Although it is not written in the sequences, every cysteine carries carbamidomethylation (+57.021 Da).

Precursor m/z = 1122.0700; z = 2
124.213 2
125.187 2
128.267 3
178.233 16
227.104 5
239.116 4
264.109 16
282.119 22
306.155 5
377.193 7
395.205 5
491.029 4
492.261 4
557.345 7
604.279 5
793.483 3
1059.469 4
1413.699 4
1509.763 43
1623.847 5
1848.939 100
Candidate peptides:
1. (carb)-HTLPELPYEYSALEPVVSR - 0.40
Interpreted peaks: 1848.939: y16 | 1509.763: y13 | 282.119: b2 | 264.109: b2-H2O | 557.345: y5 | 377.193: b3-H2O | 395.205: b3 | 227.104: internal-PE | 492.261: b4

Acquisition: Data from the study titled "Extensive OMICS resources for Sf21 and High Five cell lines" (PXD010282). Organisms in this study: Spodoptera frugiperda and Trichoplusia ni. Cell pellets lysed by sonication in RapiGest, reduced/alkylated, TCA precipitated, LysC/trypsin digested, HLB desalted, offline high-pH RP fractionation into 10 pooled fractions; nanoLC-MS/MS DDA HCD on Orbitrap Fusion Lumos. The sample: strain: High Five; material: cells; extract: tryptic peptides, high pH reversed-phase prefractionated; method: MaxQuant Andromeda peak list, HCD FTMS. For digestion, trypsin was used. Fragment peaks have been charge-reduced to 1+ wherever their charge could be determined.